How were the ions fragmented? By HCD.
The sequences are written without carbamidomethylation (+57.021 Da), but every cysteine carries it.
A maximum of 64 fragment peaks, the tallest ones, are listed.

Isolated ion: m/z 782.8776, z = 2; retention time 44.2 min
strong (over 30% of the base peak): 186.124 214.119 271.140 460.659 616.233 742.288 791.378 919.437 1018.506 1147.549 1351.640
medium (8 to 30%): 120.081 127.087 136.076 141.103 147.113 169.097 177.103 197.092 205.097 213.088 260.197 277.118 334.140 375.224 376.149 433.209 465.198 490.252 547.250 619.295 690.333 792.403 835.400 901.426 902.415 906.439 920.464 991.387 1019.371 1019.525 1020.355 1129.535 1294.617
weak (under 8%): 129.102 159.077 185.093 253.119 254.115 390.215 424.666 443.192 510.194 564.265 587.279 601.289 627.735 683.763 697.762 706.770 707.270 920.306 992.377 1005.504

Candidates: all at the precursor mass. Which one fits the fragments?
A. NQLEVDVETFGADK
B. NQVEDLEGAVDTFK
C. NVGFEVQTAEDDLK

The answer is C, NVGFEVQTAEDDLK. Matched b and y ion counts: 1 for A, 2 for B and 15 for C.

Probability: 99%
Interpreted peaks: 120.08 (imm. F), 129.10 (y1-H2O), 147.11 (y1), 177.10 (internal GF-CO), 186.12 (a2), 197.09 (b2-NH3), 205.10 (internal GF), 214.12 (b2), 254.12 (b3-NH3), 260.20 (y2), 271.14 (b3), 277.12 (internal FE), 334.14 (internal GFE), 375.22 (y3), 433.21 (internal VGFE), 490.25 (y4), 547.25 (b5), 601.29 (y5-H2O), 619.30 (y5), 690.33 (y6), 791.38 (y7), 901.43 (y8-H2O), 902.42 (y8-NH3), 919.44 (y8), 1018.51 (y9), 1129.54 (y10-H2O), 1147.55 (y10), 1294.62 (y11), 1351.64 (y12)